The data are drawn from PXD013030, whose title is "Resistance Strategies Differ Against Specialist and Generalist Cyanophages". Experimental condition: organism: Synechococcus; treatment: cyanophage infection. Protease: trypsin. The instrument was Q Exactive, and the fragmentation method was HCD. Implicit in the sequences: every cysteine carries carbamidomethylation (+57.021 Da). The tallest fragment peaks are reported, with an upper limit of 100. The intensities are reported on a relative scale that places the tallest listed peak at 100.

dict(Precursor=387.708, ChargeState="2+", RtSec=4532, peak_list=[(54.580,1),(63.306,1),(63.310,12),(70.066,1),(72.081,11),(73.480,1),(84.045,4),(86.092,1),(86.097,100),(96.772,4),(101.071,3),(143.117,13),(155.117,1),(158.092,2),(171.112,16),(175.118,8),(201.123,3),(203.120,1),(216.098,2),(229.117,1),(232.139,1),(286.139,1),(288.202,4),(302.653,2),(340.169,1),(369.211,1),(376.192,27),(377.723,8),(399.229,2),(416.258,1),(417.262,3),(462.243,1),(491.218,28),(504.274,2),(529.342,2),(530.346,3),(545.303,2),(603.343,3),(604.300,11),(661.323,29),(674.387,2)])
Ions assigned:
- y1, 175.118
- y2, 232.139
- y4, 376.192
- y5, 491.218
- y6, 604.300
- y6++, 302.653
- y7, 661.323
- b2, 171.112
- y1-NH3, 158.092
- a2, 143.117
- LD-CO internal, 201.123
- LD internal, 229.117
- GLD internal, 286.139
- immonium L/I, 86.097
Ranking:
1. LGLDGSGR, 99%
Mods: none | Matched intensity: 75% | Bonds covered: 6 of 7 | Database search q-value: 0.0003 | Measured neutral mass: 773.401 Da